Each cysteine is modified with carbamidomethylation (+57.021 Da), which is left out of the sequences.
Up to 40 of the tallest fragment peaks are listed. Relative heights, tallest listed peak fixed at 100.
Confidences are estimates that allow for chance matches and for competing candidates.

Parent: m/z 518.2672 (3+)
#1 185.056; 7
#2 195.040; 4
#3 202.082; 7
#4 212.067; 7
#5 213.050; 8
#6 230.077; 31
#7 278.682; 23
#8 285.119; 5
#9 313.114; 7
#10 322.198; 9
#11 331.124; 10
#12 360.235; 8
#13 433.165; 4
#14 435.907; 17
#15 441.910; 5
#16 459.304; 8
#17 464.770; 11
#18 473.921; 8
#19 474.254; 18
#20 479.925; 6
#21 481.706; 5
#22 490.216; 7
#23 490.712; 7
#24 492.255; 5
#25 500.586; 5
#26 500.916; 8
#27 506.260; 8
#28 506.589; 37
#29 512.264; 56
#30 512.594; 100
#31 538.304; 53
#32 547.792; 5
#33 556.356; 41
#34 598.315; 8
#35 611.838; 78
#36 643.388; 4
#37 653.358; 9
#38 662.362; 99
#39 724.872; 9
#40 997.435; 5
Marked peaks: 360.235 [y(3)+], 459.304 [y(4)+], 556.356 [y(5)+], 278.682 [y(5)++], 643.388 [y(6)+], 322.198 [y(6)++], 464.770 [y(8)++], 538.304 [y(9)++], 611.838 [y(10)++], 662.362 [y(11)++], 441.910 [y(11)+++], 479.925 [y(12)+++], 230.077 [b(2)+], 331.124 [b(3)+], 997.435 [b(8)+], 653.358 [y(11)-H2O++], 212.067 [b(2)-H2O+], 213.050 [b(2)-NH3+], 313.114 [b(3)-H2O+], 490.216 [b(8)-H2O++], 490.712 [b(8)-NH3++], 202.082 [a(2)+], 512.264 [prec-H2O+++], 512.594 [prec-NH3+++]
Leading candidate: DNTFFRESPVGRK, 0.99
Modifications: none
Intensity explained: 80%
Cleavages seen: 9 of 12
Stretches of unproven order: R6-E7, G11-K13

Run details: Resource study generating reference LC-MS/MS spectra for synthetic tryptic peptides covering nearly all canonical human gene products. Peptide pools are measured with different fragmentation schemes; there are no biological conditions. Sample details: run type: standard. Which fragmentation method? HCD. These are synthetic peptides, not a digest.